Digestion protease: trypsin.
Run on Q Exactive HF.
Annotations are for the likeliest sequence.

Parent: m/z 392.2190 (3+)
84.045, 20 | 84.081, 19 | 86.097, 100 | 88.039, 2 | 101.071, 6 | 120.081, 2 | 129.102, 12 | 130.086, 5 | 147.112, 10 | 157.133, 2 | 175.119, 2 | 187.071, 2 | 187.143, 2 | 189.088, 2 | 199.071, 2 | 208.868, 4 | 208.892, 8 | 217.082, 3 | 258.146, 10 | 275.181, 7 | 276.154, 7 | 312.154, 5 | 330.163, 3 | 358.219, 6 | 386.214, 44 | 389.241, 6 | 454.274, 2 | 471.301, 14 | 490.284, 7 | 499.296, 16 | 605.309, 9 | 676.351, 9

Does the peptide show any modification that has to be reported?
No, nothing to report.

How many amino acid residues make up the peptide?
10 residues long.

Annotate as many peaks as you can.
147.112: y1+
276.154: y2+
389.241: y3+
490.284: y4+
605.309: y5+
676.351: y6+
386.214: b3+
499.296: b4+
129.102: y1-H2O+
130.086: y1-NH3+
258.146: y2-H2O+
330.163: y6-NH3++
358.219: a3+
471.301: a4+
187.071: internal-AD
199.071: internal-DT-H2O
217.082: internal-DT
84.045: imm(E-H2O)
84.081: imm(K-NH3)
86.097: imm(L/I)
88.039: imm(D)
101.071: imm(Q)

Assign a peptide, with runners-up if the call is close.
RTQLADTLEK (prob. 99%)

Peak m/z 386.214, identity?
m/z 386.214 is b3+: the first 3 residues (RTQ), charge 1+.

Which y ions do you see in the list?
y1, y2, y3, y4, y5 and y6.

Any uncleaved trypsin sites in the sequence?
Yes, 1: after R1.

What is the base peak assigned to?
The peak at m/z 86.097 is imm(L/I): the immonium ion of leucine or isoleucine.